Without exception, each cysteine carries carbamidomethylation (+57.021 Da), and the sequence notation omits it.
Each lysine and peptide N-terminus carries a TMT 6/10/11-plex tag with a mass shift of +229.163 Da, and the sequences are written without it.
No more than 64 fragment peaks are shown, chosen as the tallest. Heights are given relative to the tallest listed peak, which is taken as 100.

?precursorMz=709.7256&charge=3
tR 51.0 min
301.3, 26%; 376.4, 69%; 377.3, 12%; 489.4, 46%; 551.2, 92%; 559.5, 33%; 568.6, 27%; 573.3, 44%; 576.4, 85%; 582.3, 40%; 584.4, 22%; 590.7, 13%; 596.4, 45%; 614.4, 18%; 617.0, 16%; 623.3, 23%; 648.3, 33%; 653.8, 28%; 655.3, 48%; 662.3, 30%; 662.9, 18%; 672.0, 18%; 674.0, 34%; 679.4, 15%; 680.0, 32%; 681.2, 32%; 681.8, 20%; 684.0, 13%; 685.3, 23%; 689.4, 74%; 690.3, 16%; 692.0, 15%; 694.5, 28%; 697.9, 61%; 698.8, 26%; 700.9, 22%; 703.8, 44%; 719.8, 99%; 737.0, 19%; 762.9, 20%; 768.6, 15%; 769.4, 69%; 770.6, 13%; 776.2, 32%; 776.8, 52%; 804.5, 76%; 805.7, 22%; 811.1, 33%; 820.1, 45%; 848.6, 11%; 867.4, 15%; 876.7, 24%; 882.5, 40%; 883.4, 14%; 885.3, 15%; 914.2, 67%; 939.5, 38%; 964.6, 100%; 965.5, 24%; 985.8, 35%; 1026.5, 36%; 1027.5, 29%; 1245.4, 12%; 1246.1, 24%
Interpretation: APSVANIGSHCDLSLK [0.99]
Elemental formula: C86[13C]8H157N23[15N]2O28S; Monoisotopic mass: 2126.1560 Da; Share of listed intensity explained: 59%; From protein: Filamin-A (Flna, Q8BTM8); Protein positions: 2150-2165; Protein's organism: Mus musculus; Residues whose order the peaks leave open: P2-V4
Peak assignments: 301.3 b(1); 489.4 y(2); 576.4 y(3); 582.3 b(10)++; 584.4 b(4); 614.4 y(9)-H2O++; 623.3 y(9)++; 653.8 b(11)-NH3++ or b(11)-H2O++; 655.3 b(5); 662.3 b(11)++; 680.0 y(10)++; 689.4 y(4); 690.3 y(4) M+1; 703.8 precursor-H2O+++; 719.8 b(12)++; 737.0 y(11)++; 769.4 b(6); 770.6 b(6) M+1; 776.8 b(13)++; 804.5 y(5); 805.7 y(5) M+1; 820.1 b(14)++; 867.4 b(15)-H2O++; 876.7 b(15)++; 882.5 b(7); 883.4 b(7) M+1; 914.2 y(15)++; 939.5 b(8); 964.6 y(6); 965.5 y(6) M+1; 1026.5 b(9); 1027.5 b(9) M+1

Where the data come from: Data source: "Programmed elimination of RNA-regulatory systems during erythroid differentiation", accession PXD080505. Species listed for the study: Homo sapiens and Mus musculus. Sorted reticulocytes lysed in urea, reduced/alkylated, chloroform-methanol precipitated, Trypsin/LysC digested, TMT labeled, pooled, basic pH reversed-phase fractionated (12 fractions), nanoLC on Accucore C18, Orbitrap Lumos/Ascend with FAIMS in SPS-MS3 mode. Sample details: material: sorted blood reticulocytes; method: TMT multiplexed, SPS-MS3 with FAIMS; fraction: BPRP fraction 09. Enzyme: trypsin. Peptides were fragmented with CID. Low-resolution MS/MS; allow 0.5 m/z on fragment masses.